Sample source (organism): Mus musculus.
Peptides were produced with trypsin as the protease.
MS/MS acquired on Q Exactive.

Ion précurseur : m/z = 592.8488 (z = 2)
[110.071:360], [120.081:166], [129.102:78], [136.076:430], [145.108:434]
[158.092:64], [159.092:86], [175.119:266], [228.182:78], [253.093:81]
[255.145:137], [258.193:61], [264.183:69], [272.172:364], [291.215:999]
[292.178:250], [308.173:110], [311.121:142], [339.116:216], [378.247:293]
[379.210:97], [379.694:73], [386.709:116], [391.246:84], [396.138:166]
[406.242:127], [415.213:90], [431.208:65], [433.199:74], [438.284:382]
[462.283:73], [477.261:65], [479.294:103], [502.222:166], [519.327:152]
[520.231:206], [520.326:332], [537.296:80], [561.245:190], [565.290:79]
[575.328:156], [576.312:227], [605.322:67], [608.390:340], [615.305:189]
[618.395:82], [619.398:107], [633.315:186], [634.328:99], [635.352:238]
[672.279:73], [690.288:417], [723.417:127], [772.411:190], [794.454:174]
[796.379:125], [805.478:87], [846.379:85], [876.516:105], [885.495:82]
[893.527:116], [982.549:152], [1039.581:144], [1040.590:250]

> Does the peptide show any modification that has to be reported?
Yes, an iTRAQ 4-plex tag on the N-terminus and an iTRAQ 4-plex tag on K8.

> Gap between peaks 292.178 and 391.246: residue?
Peak-to-peak difference 99.068; matches valine (V), residue mass 99.068.

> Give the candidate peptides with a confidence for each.
[iTRAQ4plex]-FVADGIFK[iTRAQ4plex] (99%)

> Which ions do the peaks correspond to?
mz,ion
120.081,Imm-F
145.108,intact tag
264.183,a1
291.215,y1
292.178,b1
391.246,b2
438.284,y2
462.283,b3
608.390,y4
634.328,b5
723.417,y5
794.454,y6
893.527,y7